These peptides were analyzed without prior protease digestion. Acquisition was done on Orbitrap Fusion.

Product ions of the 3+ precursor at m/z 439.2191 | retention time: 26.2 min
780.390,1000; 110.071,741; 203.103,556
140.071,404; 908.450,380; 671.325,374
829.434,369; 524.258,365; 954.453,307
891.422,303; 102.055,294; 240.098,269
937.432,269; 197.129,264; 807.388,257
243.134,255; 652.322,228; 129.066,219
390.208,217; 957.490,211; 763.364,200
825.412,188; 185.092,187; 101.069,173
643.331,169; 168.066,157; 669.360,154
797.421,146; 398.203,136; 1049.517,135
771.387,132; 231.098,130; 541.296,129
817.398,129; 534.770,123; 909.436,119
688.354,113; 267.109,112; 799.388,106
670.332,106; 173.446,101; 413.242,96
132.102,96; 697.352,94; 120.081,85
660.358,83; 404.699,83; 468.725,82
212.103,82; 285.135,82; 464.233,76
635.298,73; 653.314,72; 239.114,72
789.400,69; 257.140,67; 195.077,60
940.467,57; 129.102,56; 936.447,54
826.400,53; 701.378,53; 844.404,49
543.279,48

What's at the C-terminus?
That is leucine or isoleucine (L/I).

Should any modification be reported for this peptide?
The answer is no.

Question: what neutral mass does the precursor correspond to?
Applying (m/z − 1.00728) × 3 yields 1314.635 Da.

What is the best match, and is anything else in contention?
{"TEQQQRFHEI": "99%"}

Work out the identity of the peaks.
132.102 [y1], 398.203 [y3], 701.378 [y5], 829.434 [y6], 957.490 [y7], 543.279 [y8(2+)], 231.098 [b2], 771.387 [b6], 243.134 [y2-18], 940.467 [y7-17], 534.770 [y8-17(2+)], 203.103 [a2], 102.055 [immonium E], 110.071 [immonium H], 120.081 [immonium F]

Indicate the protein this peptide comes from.
ADP-ribosylation factor-like protein 6-interacting protein 1 (ARL6IP1, Q15041), residues 99 to 108.

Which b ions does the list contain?
b2 and b6.

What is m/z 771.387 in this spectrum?
For m/z 771.387, the assignment is b6: the first 6 residues (TEQQQR), charge 1+.